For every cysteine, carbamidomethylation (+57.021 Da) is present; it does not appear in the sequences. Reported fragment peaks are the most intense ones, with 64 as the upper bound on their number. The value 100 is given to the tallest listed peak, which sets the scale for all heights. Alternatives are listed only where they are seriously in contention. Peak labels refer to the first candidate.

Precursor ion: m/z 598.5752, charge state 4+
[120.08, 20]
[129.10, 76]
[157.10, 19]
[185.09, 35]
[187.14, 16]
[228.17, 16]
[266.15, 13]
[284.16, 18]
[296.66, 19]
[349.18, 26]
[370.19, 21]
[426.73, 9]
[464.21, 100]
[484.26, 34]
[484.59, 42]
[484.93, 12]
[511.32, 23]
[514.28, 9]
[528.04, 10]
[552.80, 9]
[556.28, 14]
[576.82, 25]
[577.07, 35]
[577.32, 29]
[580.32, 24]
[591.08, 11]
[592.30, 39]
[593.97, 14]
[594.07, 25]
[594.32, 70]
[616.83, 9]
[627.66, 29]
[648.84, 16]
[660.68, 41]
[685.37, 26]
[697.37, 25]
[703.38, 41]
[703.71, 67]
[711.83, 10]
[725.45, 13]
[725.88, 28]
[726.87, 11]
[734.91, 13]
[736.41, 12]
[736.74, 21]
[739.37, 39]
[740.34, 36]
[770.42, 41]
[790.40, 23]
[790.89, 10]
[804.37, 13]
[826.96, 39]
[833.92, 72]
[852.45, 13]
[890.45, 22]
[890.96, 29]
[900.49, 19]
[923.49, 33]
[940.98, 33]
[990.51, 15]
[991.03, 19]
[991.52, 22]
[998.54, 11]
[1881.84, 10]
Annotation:
m/z 349.18: y3 +SSR
m/z 464.21: y4 +D
m/z 592.30: y5 +K
m/z 296.66: y5++
m/z 739.37: y6 +F
m/z 370.19: y6++
m/z 852.45: y7 +L
m/z 426.73: y7++
m/z 923.49: y8 +A
m/z 580.32: y10++ +HV
m/z 648.84: y11++ +H
m/z 697.37: y12++ +P
m/z 725.88: y13++ +G
m/z 484.26: y13+++
m/z 790.40: y14++ +E
m/z 833.92: y15++ +S
m/z 556.28: y15+++
m/z 890.45: y16++ +L
m/z 593.97: y16+++
m/z 940.98: y17++ +T
m/z 627.66: y17+++
m/z 990.51: y18++ +V
m/z 660.68: y18+++
m/z 703.38: y19+++ +K
m/z 736.41: y20+++ +V
m/z 576.82: y21++++ +P
m/z 185.09: b2 +SP
m/z 284.16: b3 +V
m/z 511.32: b5 +KV
m/z 725.45: b7 +TL
m/z 998.54: b10 +SEG
m/z 685.37: b13++ +PHH
m/z 770.42: b15++ +VA
m/z 826.96: b16++ +L
m/z 900.49: b17++ +F
m/z 266.15: b3-H2O
m/z 157.10: a2
m/z 594.07: p-H2O++++
m/z 594.32: p-NH3++++
m/z 228.17: VK internal
m/z 120.08: Imm-F
m/z 484.59: y13+++ isotope
m/z 577.07: y21++++ isotope
m/z 577.32: y21++++ 2nd isotope
m/z 703.71: y19+++ isotope
m/z 736.74: y20+++ isotope
m/z 890.96: y16++ isotope
Sequence: SPVKVTLSEGPHHVALFKDSSR 98%
Modified residues: none | Calculated mass: 2390.2706 Da | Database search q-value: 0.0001 | Taxon: Homo sapiens | Observed mass: 2390.272 Da

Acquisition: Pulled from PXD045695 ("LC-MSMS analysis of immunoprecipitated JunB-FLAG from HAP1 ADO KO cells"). Sample source (organism): Homo sapiens. Conditions of this sample: strain: HAP1; material: cells; genotype: ADO knockout, transfected with JUNB-FLAG plasmid; health: chronic myelogenous leukemia derived cell line; treatment: non-targeting control siRNA; dose: 25 nM siRNA; medium: IMDM; extract: JUNB-FLAG immunoprecipitation (Flag-Trap), Arg-C digest. Instrument: Orbitrap Eclipse (fragmentation by HCD).